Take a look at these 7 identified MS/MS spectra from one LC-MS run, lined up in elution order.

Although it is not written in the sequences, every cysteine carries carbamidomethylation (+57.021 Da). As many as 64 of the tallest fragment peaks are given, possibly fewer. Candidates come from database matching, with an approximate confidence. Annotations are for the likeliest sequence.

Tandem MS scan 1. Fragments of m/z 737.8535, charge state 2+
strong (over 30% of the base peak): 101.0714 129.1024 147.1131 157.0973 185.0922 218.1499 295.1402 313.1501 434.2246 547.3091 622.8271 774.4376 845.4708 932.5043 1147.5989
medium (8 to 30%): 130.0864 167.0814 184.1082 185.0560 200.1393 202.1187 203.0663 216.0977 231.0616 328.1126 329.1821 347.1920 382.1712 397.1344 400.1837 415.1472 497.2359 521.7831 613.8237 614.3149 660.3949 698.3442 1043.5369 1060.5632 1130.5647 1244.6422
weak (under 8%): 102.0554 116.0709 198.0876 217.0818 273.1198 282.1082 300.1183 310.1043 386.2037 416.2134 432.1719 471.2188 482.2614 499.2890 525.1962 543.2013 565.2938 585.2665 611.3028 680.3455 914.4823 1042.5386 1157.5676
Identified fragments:
y1+	147.11
y2+	218.15
y3+	347.19
y4+	434.22
y5+	547.31
y6+	660.39
y7+	774.44
y8+	845.47
y9+	932.50
y10+	1060.56
y11+	1147.60
y12+	1244.64
y12++	622.83
y13++	680.35
b2+	231.06
b3+	328.11
b4+	415.15
b5+	543.20
y1-H2O+	129.10
y1-NH3+	130.09
y2-H2O+	200.14
y3-H2O+	329.18
y4-H2O+	416.21
y9-H2O+	914.48
y10-H2O+	1042.54
y10-NH3+	1043.54
y10-H2O++	521.78
y11-NH3+	1130.56
y11-H2O++	565.29
y12-H2O++	613.82
y12-NH3++	614.31
b3-H2O+	310.10
b4-H2O+	397.13
b5-H2O+	525.20
a2+	203.07
a3+	300.12
internal PS-CO	157.10
internal PS-H2O	167.08
internal PS	185.09
internal SQ-H2O	198.09
internal SQ	216.10
internal SE	217.08
internal SAN	273.12
internal PSQ-H2O	295.14
internal PSQ	313.15
internal SANL	386.20
internal PSQS	400.18
internal PSQSA	471.22
internal PSQSAN	585.27
imm(Q)	101.07
imm(E)	102.06
ID: DDPSQSANLLSEAK - 99%
Theoretical neutral mass: 1473.6947 Da; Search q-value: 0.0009

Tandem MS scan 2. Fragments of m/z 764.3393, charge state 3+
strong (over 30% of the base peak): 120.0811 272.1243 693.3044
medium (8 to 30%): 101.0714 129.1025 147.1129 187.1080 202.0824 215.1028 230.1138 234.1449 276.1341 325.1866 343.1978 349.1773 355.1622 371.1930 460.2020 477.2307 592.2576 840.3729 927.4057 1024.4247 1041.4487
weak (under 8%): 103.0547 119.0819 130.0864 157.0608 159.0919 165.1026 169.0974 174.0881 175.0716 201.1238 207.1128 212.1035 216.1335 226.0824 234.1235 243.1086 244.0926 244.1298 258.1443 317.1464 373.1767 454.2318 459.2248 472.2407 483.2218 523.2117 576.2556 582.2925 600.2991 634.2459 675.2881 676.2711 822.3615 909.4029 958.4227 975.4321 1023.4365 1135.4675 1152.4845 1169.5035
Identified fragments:
y1+	147.11
y2+	234.14
y4+	477.23
y5+	592.26
y6+	693.30
y7+	840.37
y8+	927.41
y9+	1041.45
y10+	1169.50
b2+	215.10
b3+	272.12
b4+	371.19
b5+	472.24
b6+	600.30
b10+	975.43
y1-H2O+	129.10
y1-NH3+	130.09
y2-H2O+	216.13
y4-H2O+	459.22
y4-NH3+	460.20
y4-H2O++	230.11
y6-H2O+	675.29
y7-H2O+	822.36
y8-H2O+	909.40
y9-H2O+	1023.44
y9-NH3+	1024.42
y10-NH3+	1152.48
y10-H2O++	576.26
b5-H2O+	454.23
b6-H2O+	582.29
a2+	187.11
a3+	244.13
a4+	343.20
internal SS-H2O	157.06
internal SN-CO	174.09
internal SS	175.07
internal VT	201.12
internal SN	202.08
internal QN	243.11
internal DQ	244.09
internal GVT	258.14
internal FQ	276.13
internal TQS	317.15
imm(Q)	101.07
imm(F)	120.08
ID: VDGVTQSSSNFQNSFTDQDSK - 99%
Theoretical neutral mass: 2289.9986 Da; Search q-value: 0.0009

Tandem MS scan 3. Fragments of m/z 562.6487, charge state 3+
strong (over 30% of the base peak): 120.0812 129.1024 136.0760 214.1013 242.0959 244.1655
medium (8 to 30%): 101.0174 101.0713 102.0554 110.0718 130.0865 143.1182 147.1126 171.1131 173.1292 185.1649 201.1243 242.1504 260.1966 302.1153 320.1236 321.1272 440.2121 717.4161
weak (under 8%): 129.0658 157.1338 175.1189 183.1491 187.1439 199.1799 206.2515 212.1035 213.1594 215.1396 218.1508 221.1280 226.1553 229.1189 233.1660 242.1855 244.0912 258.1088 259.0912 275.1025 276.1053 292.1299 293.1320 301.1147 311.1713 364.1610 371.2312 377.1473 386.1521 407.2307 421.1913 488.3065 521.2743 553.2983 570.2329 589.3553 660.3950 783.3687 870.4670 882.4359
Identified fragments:
y1+	147.11
y2+	260.20
y4+	488.31
y5+	589.36
y6+	660.40
y7+	717.42
b2+	242.19
b3+	371.23
b7+	870.47
y1-H2O+	129.10
y1-NH3+	130.09
imm(Q)	101.07
imm(E)	102.06
ID: LKEQLEEVGATVEIK - 90%
Theoretical neutral mass: 1684.9247 Da; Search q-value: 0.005

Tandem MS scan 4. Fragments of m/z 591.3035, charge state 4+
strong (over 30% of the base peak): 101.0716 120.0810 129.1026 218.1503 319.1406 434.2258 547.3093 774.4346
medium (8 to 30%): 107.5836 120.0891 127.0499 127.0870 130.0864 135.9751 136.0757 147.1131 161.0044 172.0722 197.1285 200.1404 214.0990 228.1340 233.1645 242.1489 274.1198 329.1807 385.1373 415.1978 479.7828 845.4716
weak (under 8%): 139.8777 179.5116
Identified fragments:
y1+	147.11
y2+	218.15
y4+	434.23
y5+	547.31
y7+	774.43
y8+	845.47
b2+	172.07
b3+	319.14
y1-H2O+	129.10
y1-NH3+	130.09
y2-H2O+	200.14
y3-H2O+	329.18
b4-NH3+	415.20
internal NL	228.13
internal IQ	242.15
imm(Q)	101.07
imm(F)	120.08
ID: NGFIQSLKDDPSQSANLLSEAK - 90%
Theoretical neutral mass: 2361.1812 Da; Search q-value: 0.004

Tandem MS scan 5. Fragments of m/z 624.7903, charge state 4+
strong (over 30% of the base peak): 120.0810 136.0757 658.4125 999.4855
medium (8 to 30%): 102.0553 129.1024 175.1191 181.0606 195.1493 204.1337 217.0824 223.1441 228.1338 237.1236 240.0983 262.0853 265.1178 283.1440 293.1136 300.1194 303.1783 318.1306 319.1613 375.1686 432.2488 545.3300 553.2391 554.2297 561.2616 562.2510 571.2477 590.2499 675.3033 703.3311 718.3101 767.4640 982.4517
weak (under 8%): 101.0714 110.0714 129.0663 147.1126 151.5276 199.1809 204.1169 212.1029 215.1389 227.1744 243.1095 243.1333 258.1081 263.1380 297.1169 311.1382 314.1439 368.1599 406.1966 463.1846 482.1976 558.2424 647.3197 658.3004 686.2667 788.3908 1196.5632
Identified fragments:
y1+	175.12
y2+	303.18
y4+	561.26
y5+	675.30
y6+	788.39
y8+	999.49
b2+	258.11
b5+	571.25
b6+	718.31
y8-NH3+	982.45
y10-CH4SO+	1196.56
b2-H2O+	240.10
b3-H2O+	368.16
b4-H2O+	482.20
b5-H2O+	553.24
a1+	102.06
internal IL-CO	199.18
internal PN	212.10
internal EI-CO	215.14
internal IL	227.17
internal LN	228.13
internal QN	243.11
internal EI	243.13
internal NM(ox)	262.09
internal YE-CO	265.12
internal FY-CO	283.14
internal YE	293.11
internal FY	311.14
internal QNA	314.14
internal LNM(ox)	375.17
internal YEI	406.20
imm(Q)	101.07
imm(F)	120.08
imm(Y)	136.08
ID: EQQNAFYEILNM(ox)PNLNEEQR - 90%
Theoretical neutral mass: 2495.1387 Da; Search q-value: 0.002

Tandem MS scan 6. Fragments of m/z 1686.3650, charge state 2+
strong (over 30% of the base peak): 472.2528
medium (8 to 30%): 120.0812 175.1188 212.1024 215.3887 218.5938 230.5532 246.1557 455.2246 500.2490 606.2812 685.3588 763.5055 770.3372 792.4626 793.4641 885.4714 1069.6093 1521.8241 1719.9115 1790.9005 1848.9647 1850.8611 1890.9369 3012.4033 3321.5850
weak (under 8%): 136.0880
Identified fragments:
y1+	175.12
y2+	246.16
y4+	472.25
y6+	685.36
y8+	885.47
y10+	1069.61
y14+	1521.82
y16+	1719.91
b5+	500.25
b18+	1850.86
y4-NH3+	455.22
ID: ANSNLLNGVTVDYYGAPTPVQQLASINVPEAR - 90%
Theoretical neutral mass: 3370.7157 Da; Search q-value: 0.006

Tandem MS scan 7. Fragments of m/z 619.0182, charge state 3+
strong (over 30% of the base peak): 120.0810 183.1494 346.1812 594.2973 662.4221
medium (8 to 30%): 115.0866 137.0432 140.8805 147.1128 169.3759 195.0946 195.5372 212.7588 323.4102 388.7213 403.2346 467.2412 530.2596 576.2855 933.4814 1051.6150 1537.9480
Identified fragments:
y1+	147.11
y6+	662.42
y9+	1051.62
b5+	594.30
b6++	346.18
b8+	933.48
b8++	467.24
b5-H2O+	576.29
internal FLAA	403.23
imm(F)	120.08
ID: ERPPNPIEFLAAFLLK - 90%
Theoretical neutral mass: 1854.0404 Da; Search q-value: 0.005

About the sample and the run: Digestion protease: trypsin. Instrument of acquisition: Q Exactive HF.